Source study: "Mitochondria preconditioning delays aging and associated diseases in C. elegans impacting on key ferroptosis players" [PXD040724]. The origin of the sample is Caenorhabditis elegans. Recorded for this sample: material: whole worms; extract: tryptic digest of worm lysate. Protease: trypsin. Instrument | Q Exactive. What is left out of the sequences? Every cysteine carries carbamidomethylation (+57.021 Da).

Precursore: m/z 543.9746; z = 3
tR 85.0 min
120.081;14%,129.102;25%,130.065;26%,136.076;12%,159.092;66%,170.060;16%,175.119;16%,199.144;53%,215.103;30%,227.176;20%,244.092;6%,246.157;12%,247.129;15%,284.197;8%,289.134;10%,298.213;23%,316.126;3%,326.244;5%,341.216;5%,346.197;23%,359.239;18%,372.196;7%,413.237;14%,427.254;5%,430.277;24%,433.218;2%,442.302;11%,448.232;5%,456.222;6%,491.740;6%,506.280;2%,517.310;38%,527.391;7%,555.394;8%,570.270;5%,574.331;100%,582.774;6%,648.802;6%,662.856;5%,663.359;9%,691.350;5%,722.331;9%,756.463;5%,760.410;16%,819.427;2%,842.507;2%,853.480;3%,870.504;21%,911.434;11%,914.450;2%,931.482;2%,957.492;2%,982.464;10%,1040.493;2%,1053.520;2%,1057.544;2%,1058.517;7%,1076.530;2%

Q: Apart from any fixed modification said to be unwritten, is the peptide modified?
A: No, none to report.

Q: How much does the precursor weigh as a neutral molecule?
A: By the relation M = (m/z − 1.00728) × 3, M is 1628.902 Da.

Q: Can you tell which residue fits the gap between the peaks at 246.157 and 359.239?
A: The spacing comes out at 113.082. That corresponds to leucine or isoleucine (L/I), residue mass 113.084.

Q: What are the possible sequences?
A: KVTIIGSGNWGSAIAR, very strong, 99%

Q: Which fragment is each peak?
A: 574.331 -> y6; 159.092 -> immonium W; 517.310 -> y5; 430.277 -> y4; 870.504 -> b9; 227.176 -> int(II); 359.239 -> y3; 760.410 -> y7; 175.119 -> y1; 246.157 -> y2; 442.302 -> b4; 284.197 -> int(IIG); 372.196 -> y7-NH3(2+); 756.463 -> b8; 341.216 -> b7-H2O(2+); 316.126 -> int(GSGN); 853.480 -> b9-NH3; 914.450 -> y9-NH3; 931.482 -> y9; 842.507 -> a9

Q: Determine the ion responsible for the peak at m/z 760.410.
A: Peak at m/z 760.410, assigned y7: the last 7 residues (WGSAIAR), charge 1+.